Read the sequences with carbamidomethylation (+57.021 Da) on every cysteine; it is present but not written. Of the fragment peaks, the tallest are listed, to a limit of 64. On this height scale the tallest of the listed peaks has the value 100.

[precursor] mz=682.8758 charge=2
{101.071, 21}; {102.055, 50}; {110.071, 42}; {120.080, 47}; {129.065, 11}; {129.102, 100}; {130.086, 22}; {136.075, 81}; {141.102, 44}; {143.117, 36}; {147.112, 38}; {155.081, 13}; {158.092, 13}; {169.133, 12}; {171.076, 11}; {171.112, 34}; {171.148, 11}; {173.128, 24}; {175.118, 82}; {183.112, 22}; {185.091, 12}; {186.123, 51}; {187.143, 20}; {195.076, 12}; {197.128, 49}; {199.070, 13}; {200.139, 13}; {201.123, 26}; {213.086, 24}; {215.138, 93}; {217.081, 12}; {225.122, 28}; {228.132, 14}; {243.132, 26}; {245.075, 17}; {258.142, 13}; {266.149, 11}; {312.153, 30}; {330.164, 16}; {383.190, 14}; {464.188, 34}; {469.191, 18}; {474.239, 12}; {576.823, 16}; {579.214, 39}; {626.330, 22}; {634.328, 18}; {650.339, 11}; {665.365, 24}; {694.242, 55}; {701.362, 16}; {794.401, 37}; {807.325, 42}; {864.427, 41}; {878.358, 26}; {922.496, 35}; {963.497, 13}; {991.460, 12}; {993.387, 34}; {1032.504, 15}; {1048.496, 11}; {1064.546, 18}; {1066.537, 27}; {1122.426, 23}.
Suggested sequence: ISEIKETEIFR
Confidence in the match: 99%
Monoisotopic mass: 1363.7347 Da
Matched intensity: 24%
Bond coverage: 7 of 10
Protein match: Exportin-1 (PTTT1_LOCUS33300, A0A8J9X6S1)
Location: 353-363
Organism: Phaeodactylum tricornutum
Assignments: Imm-E at 102.055; Imm-F at 120.080; y1-NH3+ at 158.092; a2+ at 173.128; y1+ at 175.118; b2-H2O+ at 183.112; b2+ at 201.123; b3-H2O+ at 312.153; b3+ at 330.164; y10++ at 626.330; y5+ at 665.365; y6+ at 794.401; y7+ at 922.496

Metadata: organism=Phaeodactylum tricornutum. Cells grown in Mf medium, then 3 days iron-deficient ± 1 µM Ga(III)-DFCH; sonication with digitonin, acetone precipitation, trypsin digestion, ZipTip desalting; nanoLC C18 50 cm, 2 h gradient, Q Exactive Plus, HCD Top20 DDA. Sample details: material: cells. Digestion of the proteins employed trypsin. The measurements were made on Q Exactive Plus.